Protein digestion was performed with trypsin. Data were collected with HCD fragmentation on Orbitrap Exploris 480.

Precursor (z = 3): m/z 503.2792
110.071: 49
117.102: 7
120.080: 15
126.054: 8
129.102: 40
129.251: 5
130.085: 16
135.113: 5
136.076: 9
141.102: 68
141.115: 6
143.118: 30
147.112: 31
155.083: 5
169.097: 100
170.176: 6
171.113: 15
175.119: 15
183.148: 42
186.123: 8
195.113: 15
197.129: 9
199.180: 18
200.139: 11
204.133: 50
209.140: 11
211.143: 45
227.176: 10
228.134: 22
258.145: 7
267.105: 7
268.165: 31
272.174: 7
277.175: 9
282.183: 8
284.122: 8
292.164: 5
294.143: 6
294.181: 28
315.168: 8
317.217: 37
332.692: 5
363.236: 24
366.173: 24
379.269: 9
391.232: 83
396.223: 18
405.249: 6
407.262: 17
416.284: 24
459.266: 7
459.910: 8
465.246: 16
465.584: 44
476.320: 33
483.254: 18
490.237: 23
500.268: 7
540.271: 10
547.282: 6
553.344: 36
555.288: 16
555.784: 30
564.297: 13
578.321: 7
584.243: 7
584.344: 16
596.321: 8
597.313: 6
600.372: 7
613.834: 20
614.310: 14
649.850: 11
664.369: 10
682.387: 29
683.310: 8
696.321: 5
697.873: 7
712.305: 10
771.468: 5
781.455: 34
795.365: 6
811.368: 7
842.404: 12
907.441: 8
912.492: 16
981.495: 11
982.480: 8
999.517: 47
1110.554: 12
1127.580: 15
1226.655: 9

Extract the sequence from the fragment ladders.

The 3+ precursor at m/z 503.2792 corresponds to a neutral mass of 1506.816 Da.

With water plus a proton (19.018) as the starting point, the y ladder from the C-terminus reads:
y1 147.112: +128.094 = K
y2 204.133: +57.021 = G
y3 317.217: +113.084 = L/I
y4 416.284: +99.067 = V
y5 553.344: +137.060 = H
y6 682.387: +129.043 = E
y7 781.455: +99.068 = V
y8 912.492: +131.037 = M
y9 999.517: +87.025 = S
y10 1127.580: +128.063 = Q
y11 1226.655: +99.075 = V
Delta mass, final y ion to intact peptide (MH+): 281.17 = a gap of unknown composition

The b series is read from the N-terminus and starts from a proton (1.007):
b2 211.143: +210.136 = perhaps L/I + P (order unknown)
b3 282.183: +71.040 = A

From these steps alone: <gap 210.136>AVQSMVEHVLGK. Leu and Ile weigh the same, so both are written L.

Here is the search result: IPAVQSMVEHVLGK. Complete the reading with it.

210.136 = IP (calculated 210.137)
The peptide's calculated mass is 1506.823 Da.

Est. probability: 99%
Marked peaks: 147.112 -> y1, 204.133 -> y2, 317.217 -> y3, 416.284 -> y4, 553.344 -> y5, 277.175 -> y5^2+, 682.387 -> y6, 781.455 -> y7, 391.232 -> y7^2+, 912.492 -> y8, 999.517 -> y9, 500.268 -> y9^2+, 1127.580 -> y10, 564.297 -> y10^2+, 1226.655 -> y11, 613.834 -> y11^2+, 697.873 -> y13^2+, 465.584 -> y13^3+, 211.143 -> b2, 282.183 -> b3, 596.321 -> b11^2+, 129.102 -> y1-18, 130.085 -> y1-17, 186.123 -> y2-18, 664.369 -> y6-18, 332.692 -> y6-18^2+, 1110.554 -> y10-17, 555.288 -> y10-18^2+, 555.784 -> y10-17^2+, 363.236 -> b4-18, 578.321 -> b6-18, 183.148 -> a2, 141.102 -> internal PA-28, 143.118 -> internal AV-28, 169.097 -> internal PA, 171.113 -> internal AV, 200.139 -> internal VQ-28, 228.134 -> internal VQ, 268.165 -> internal PAV, 315.168 -> internal VQS, 366.173 -> internal VEH, 396.223 -> internal PAVQ, 465.246 -> internal VEHV, 483.254 -> internal PAVQS, 110.071 -> immonium H